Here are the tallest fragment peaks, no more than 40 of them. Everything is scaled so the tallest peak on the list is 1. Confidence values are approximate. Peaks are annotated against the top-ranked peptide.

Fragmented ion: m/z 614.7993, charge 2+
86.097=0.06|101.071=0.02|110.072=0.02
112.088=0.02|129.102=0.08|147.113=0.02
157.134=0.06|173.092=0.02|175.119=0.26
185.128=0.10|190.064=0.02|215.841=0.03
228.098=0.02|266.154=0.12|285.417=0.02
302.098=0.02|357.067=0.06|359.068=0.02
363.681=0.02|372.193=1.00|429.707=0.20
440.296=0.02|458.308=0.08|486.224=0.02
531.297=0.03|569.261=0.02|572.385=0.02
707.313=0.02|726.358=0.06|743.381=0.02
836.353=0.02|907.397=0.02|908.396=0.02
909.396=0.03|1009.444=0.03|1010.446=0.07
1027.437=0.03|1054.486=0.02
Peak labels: [(372.193, "y6++"), (175.119, "y1+"), (429.707, "y7++"), (185.128, "b2+"), (157.134, "a2+"), (726.358, "y6-NH3+"), (86.097, "imm. L/I"), (531.297, "y4+"), (1027.437, "y9-NH3+"), (363.681, "y6-NH3++"), (112.088, "imm. R-NH3"), (1054.486, "b10+"), (302.098, "int(ADD)"), (486.224, "b5+"), (743.381, "y6+")]
Leading candidate: LAADDPDRAER (very high, 98%)
Precursor mass error: -0.3 ppm
Cleavages seen: 5 of 10
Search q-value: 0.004
From protein: TetR family transcriptional regulatory protein (FRAAL3563, Q0RJV4)
Position in protein: 4-14
Neutral mass: 1227.584 Da
Order not shown by the fragments: L1-A2, A3-D4, P6-D7, R8-E10

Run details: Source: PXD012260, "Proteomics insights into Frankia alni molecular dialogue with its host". This sample is of Frankia alni ACN14a origin. Sample details: strain: ACN14a. The peptides result from digestion with trypsin. Data were collected on Q Exactive.